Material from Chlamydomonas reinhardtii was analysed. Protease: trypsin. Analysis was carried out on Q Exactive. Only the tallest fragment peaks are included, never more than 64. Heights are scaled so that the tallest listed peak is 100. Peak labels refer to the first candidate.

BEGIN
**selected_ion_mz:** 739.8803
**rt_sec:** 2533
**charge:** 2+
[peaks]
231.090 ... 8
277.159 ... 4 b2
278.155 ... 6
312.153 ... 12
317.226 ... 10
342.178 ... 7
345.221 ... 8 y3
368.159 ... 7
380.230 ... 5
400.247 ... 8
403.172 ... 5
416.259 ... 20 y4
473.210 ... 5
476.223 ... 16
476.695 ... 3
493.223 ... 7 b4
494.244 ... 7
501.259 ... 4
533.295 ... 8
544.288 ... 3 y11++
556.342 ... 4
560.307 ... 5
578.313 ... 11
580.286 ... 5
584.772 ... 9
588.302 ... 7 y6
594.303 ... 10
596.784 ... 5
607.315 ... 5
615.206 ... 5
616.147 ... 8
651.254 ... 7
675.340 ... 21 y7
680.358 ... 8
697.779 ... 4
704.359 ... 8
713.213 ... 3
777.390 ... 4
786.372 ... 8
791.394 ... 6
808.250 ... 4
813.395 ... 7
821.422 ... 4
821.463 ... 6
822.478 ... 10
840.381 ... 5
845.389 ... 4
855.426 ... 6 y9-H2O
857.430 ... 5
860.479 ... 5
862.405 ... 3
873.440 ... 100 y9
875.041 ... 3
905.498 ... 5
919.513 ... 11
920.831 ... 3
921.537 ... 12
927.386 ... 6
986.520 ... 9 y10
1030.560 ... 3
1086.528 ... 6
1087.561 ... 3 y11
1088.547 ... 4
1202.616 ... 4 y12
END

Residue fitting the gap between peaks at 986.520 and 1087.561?
They sit 101.041 apart, and that matches threonine (T) (residue mass 101.048).

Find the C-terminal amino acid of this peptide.
It is arginine (R).

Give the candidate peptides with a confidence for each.
1) YLDTLPTSGN[+0.9840]ALGR | very high, 98%